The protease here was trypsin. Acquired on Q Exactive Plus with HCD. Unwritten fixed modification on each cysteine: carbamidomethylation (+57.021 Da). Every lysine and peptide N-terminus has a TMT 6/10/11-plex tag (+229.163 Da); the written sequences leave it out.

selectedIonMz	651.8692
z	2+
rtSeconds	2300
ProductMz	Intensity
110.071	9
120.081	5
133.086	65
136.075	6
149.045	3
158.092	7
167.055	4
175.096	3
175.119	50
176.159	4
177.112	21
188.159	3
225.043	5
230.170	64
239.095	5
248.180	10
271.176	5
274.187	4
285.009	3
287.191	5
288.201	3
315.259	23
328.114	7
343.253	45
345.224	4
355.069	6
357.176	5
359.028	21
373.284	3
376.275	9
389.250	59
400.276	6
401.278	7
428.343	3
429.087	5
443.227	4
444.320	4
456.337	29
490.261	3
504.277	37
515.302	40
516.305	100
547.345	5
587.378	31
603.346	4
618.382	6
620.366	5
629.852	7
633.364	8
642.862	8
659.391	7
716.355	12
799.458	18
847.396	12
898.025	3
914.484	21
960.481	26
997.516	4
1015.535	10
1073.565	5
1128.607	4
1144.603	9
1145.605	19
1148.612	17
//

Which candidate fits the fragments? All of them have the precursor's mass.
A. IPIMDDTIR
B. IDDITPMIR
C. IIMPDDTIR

It is C, IIMPDDTIR. The b and y ions that match come to 10 for A, 7 for B and 14 for C.

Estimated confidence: 99%
What each peak is:
158.092  y1-17
175.119  y1
230.170  cleaved tag
271.176  y2-17
288.201  y2
315.259  a1
328.114  internal-PDD
343.253  b1
389.250  y3
428.343  a2
456.337  b2
504.277  y4
587.378  b3
642.862  parent-18^2
716.355  y6
799.458  b5
847.396  y7
914.484  b6
960.481  y8
997.516  b7-18
1015.535  b7
1128.607  b8